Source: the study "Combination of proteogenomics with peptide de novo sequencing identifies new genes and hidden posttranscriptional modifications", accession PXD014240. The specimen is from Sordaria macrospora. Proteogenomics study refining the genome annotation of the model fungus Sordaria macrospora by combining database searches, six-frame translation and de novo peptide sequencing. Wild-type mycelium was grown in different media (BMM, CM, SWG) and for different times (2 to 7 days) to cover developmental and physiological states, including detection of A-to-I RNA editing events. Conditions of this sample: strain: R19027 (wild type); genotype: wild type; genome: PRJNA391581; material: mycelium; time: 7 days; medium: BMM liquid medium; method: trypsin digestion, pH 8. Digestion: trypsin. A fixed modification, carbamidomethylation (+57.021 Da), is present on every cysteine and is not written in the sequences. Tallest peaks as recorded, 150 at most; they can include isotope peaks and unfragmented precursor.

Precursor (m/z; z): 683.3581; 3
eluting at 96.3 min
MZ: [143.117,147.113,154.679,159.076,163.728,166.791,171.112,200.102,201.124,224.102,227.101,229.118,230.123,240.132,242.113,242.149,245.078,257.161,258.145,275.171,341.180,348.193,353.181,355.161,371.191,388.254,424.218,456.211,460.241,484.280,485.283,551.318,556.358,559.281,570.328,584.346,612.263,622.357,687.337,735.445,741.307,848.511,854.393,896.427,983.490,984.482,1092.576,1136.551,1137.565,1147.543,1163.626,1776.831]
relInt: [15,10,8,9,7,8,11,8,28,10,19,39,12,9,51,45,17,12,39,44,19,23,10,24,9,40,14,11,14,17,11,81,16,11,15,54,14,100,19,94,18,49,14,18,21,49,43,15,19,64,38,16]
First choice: ASTVTPEQAADELLAYIQK
How sure: 0.99
Other contenders: none
PTMs: none
Elemental formula: C90H146N22O32
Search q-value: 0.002
Cleavage: one end was not made by the enzyme
Stretches of unproven order: A1-S2, T3-T5, P6-A9, D11-E12
Assigned peaks: 147.113 y1, 159.076 b2, 200.102 int QA, 201.124 int TV, 227.101 int PE, 242.113 b3-H2O, 242.149 int IQ, 245.078 int DE, 257.161 y2-H2O, 258.145 y2-NH3, 275.171 y2, 341.180 b4-H2O, 348.193 int LAY, 355.161 int PEQ, 388.254 y3, 456.211 int TPEQ, 460.241 b5, 551.318 y4, 612.263 int PEQAAD, 622.357 y5, 735.445 y6, 848.511 y7, 1092.576 y9, 1163.626 y10